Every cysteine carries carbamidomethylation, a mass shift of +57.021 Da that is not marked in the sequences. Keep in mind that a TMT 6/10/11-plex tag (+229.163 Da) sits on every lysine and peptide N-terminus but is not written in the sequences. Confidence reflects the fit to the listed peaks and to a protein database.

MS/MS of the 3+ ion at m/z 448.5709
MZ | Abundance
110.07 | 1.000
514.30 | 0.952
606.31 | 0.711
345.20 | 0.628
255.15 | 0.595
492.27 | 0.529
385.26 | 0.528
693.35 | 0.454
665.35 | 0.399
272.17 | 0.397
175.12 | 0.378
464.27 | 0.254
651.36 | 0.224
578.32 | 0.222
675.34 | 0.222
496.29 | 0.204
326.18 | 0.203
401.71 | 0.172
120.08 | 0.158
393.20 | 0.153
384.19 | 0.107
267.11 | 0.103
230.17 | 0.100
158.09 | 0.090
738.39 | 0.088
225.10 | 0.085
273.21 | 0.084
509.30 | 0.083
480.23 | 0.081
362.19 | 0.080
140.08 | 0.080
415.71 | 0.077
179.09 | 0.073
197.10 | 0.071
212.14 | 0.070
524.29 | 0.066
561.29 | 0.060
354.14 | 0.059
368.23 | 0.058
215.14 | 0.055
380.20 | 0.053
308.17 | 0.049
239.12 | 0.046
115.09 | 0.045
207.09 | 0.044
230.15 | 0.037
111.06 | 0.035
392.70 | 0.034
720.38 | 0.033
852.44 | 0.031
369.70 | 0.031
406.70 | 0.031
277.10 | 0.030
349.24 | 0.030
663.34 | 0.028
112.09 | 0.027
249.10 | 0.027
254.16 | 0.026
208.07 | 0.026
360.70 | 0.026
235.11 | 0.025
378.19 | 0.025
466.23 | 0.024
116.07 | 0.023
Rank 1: DFNSHELPR
Confidence: 99%
Modifications: only the fixed ones
Error: +5.7 ppm
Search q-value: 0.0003
From protein: GTP 3',8-cyclase (moaA, B8FNT1)
Protein positions: 163-171
Neutral mass: 1342.691 Da
Assigned peaks: 175.12 [y1 +R], 272.17 [y2 +P], 385.26 [y3 +L], 514.30 [y4 +E], 651.36 [y5 +H], 326.18 [y5^2], 738.39 [y6 +S], 369.70 [y6^2], 852.44 [y7 +N], 345.20 [b1 +D], 492.27 [b2 +F], 606.31 [b3 +N], 693.35 [b4 +S], 415.71 [b5^2 +H], 480.23 [b6^2 +E], 158.09 [y1-NH3], 254.16 [y2-H2O], 255.15 [y2-NH3], 368.23 [y3-NH3], 496.29 [y4-H2O], 720.38 [y6-H2O], 360.70 [y6-H2O^2], 675.34 [b4-H2O], 406.70 [b5-H2O^2], 464.27 [a2], 578.32 [a3], 665.35 [a4], 197.10 [int(SH-CO)], 207.09 [int(SH-H2O)], 225.10 [int(SH)], 239.12 [int(HE-CO)], 249.10 [int(HE-H2O)], 267.11 [int(HE)], 354.14 [int(SHE)], 362.19 [int(HEL-H2O)], 380.20 [int(HEL)], 110.07 [immonium H], 112.09 [immonium R-NH3], 120.08 [immonium F], 230.17 [tag ion]

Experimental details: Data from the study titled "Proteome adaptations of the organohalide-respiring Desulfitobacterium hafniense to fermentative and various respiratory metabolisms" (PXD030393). Organism(s): Desulfitobacterium hafniense DCB-2. Sample conditions: strain: DCB-2; material: cells; extract: OFF-Gel peptide fraction; fraction: 05. The proteins had been digested by trypsin. Data were collected with HCD fragmentation on Orbitrap Fusion Lumos.